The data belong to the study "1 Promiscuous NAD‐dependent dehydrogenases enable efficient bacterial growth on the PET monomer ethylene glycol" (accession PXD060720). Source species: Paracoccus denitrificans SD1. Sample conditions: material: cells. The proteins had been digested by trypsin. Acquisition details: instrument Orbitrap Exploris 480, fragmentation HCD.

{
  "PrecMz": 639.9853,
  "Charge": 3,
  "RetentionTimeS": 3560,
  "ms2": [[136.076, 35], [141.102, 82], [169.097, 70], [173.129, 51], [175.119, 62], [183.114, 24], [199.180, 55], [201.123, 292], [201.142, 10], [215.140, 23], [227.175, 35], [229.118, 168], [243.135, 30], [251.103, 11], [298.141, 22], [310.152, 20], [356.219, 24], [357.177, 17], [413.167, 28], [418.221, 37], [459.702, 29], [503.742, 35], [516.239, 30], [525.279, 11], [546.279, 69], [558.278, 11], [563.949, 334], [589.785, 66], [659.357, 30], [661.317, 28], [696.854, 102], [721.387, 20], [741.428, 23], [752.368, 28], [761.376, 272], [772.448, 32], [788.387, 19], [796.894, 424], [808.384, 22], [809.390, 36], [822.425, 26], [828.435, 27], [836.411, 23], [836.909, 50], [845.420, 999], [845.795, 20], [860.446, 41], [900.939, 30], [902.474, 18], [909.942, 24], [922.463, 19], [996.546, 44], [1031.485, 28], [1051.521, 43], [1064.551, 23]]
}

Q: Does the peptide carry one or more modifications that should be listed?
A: The answer is no.

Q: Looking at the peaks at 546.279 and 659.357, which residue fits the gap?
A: The distance between the peaks is 113.078, which fits the residue mass of leucine or isoleucine (L/I), 113.084.

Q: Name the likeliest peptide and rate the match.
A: VEPAEDGRYELIQGWR
Estimated probability: 0.99

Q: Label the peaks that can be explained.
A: 845.420: y14^2+ | 796.894: y13^2+ | 563.949: y14^3+ | 201.123: a2 | 761.376: y12^2+ | 229.118: b2 | 696.854: y11^2+ | 141.102: internal PA-CO | 169.097: internal PA | 546.279: y4 | 175.119: y1 | 199.180: internal LI-CO | 836.909: y14-NH3^2+ | 418.221: y3 | 136.076: Imm-Y | 227.175: internal LI | 772.448: y6 | 659.357: y5 | 243.135: internal EL | 900.939: y15-H2O^2+ | 752.368: y12-H2O^2+ | 413.167: internal PAED | 909.942: y15^2+ | 356.219: internal ELI | 836.411: y14-H2O^2+ | 1064.551: y8 | 215.140: internal EL-CO | 298.141: internal EPA | 788.387: y13-NH3^2+